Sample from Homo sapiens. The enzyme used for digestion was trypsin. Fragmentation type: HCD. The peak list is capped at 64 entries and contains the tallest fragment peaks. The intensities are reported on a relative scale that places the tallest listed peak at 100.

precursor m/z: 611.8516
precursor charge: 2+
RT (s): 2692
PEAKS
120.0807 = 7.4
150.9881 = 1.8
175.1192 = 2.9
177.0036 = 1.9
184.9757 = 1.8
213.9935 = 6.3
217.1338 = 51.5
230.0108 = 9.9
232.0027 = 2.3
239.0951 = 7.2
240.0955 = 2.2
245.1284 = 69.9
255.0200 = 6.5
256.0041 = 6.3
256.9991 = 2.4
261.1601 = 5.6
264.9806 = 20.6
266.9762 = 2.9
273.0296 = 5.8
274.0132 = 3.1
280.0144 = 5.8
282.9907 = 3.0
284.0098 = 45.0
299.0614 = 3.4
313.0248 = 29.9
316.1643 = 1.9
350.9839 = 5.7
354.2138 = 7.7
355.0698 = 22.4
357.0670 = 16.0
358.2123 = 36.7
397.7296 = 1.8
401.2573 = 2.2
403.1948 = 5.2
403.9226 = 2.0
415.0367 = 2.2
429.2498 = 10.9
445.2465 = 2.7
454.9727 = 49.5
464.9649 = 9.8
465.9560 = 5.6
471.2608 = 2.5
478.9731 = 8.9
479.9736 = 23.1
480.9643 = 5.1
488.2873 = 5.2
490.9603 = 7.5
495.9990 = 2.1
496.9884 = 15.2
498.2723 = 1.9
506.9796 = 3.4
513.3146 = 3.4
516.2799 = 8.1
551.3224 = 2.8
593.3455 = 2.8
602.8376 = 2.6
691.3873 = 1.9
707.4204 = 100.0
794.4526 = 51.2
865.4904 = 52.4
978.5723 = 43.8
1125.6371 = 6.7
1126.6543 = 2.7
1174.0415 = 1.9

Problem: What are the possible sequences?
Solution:
1. PFLASPPPALGR, near certain, 99%

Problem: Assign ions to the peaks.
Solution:
175.12	y1
513.31	y5
707.42	y7
354.21	y7²⁺
794.45	y8
397.73	y8²⁺
865.49	y9
978.57	y10
1125.64	y11
245.13	b2
358.21	b3
429.25	b4
516.28	b5
593.35	y6-NH3
498.27	b5-H2O
217.13	a2
401.26	a4
488.29	a5
261.16	internal FL
120.08	imm. F

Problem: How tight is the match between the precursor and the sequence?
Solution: The theoretical m/z is 611.8508, which gives an error of +1.4 ppm.

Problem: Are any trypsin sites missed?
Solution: There are none.

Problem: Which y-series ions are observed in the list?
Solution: y1, y5, y7, y8, y9, y10 and y11.